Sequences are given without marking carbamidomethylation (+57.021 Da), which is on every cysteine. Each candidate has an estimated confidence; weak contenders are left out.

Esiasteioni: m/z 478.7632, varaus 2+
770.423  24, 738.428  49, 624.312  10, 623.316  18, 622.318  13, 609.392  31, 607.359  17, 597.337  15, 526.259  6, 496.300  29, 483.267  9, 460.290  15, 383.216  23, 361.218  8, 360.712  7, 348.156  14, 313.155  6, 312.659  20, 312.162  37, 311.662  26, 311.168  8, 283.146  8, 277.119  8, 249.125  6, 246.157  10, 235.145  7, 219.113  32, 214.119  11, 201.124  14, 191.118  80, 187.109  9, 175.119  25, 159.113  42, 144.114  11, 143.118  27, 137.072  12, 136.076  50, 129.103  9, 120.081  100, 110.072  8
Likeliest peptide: SVYFVVSR (0.85)
Monoisotopic mass: 955.5127 Da; Measured neutral mass: 955.512 Da; Peptide ends: one end was not made by the enzyme
Fragment ions: 175.12 [y(1)], 361.22 [y(3)], 460.29 [y(4)], 607.36 [y(5)], 770.42 [y(6)], 187.11 [b(2)], 159.11 [a(2)], 120.08 [imm F], 136.08 [imm Y]

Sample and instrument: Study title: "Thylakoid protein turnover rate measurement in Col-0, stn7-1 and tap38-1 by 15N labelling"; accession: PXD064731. The sample was obtained from Arabidopsis thaliana. The study asks how state transitions affect thylakoid protein turnover in Arabidopsis. In vivo 15N labelling was used to measure turnover rates in wild type Col-0 and in stn7-1 and tap38-1 knockout mutants, which are locked in State I and State II respectively. Only two wild-type runs, at labelling time points T0 and T1, are present here. Experimental condition: strain: Col-0; genotype: wild type; treatment: 15N metabolic labelling. The protease used was trypsin. The peptide ions were fragmented by HCD; the mass spectrometer was Orbitrap Exploris 240.